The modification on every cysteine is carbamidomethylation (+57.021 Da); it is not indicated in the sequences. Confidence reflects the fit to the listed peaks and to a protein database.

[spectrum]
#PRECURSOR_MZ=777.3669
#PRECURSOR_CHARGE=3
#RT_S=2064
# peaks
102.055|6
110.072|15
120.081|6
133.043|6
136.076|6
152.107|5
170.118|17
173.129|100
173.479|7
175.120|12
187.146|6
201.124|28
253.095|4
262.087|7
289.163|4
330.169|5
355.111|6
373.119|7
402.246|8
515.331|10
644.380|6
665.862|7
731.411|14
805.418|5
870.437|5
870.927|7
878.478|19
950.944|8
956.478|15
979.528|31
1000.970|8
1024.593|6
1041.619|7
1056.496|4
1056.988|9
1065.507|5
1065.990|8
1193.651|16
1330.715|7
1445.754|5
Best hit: SLETCMYDHK[+86.0368]TFSEILNR 90%
PTMs: hydroxyisobutyrylation on K10
Precursor error: +3.0 ppm
Bonds covered: 14 of 17
Order not fixed by the main ion series: S1-L2, T4-C5, M6-Y7
Fragment assignments:
* 102.055 = immonium E
* 110.072 = immonium H
* 120.081 = immonium F
* 133.043 = immonium C(cam)
* 136.076 = immonium Y
* 173.129 = a2
* 175.120 = y1
* 201.124 = b2
* 253.095 = DH internal
* 262.087 = TC internal
* 289.163 = y2
* 330.169 = b3
* 402.246 = y3
* 515.331 = y4
* 644.380 = y5
* 665.862 = y10(2+)
* 731.411 = y6
* 870.437 = y13(2+)
* 878.478 = y7
* 979.528 = y8
* 1000.970 = y15(2+)
* 1056.496 = y16-H2O(2+)
* 1056.988 = y16-NH3(2+)
* 1065.507 = y16(2+)
* 1193.651 = y9
* 1330.715 = y10
* 1445.754 = y11

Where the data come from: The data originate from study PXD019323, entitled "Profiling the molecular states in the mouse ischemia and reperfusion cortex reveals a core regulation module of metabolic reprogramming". Sample: Mus musculus. The proteins had been digested by trypsin. Peptides were fragmented with HCD and the spectra were recorded on Q Exactive Plus.